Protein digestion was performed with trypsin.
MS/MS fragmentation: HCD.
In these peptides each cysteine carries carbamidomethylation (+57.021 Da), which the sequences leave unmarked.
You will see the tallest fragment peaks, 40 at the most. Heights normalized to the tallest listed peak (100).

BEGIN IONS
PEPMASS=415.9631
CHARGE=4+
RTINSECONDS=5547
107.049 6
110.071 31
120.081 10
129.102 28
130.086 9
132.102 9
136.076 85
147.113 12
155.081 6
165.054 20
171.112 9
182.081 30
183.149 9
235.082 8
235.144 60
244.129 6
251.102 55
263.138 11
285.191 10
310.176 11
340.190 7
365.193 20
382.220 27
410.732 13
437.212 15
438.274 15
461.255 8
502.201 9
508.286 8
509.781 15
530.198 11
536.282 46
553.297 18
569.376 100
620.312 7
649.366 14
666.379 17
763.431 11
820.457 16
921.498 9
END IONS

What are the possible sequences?
DYNHLPTGPLDKYK (confident, 99%)

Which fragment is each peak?
mz,ion
147.113,y1 +K
310.176,y2 +Y
438.274,y3 +K
553.297,y4 +D
666.379,y5 +L
763.431,y6 +P
382.220,y6 2+
820.457,y7 +G
410.732,y7 2+
921.498,y8 +T
461.255,y8 2+
509.781,y9 2+ +P
340.190,y9 3+
530.198,b4
129.102,y1-H2O
130.086,y1-NH3
251.102,a2
502.201,a4
155.081,internal GP
244.129,internal DK
365.193,internal NHL
110.071,Imm-H
136.076,Imm-Y

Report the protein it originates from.
ATP synthase subunit s, mitochondrial (DMAC2L, Q99766), residues 73 to 86.

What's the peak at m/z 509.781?
m/z 509.781 = y9 2+; the last 9 residues (PTGPLDKYK), charge 2+.

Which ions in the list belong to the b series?
b4.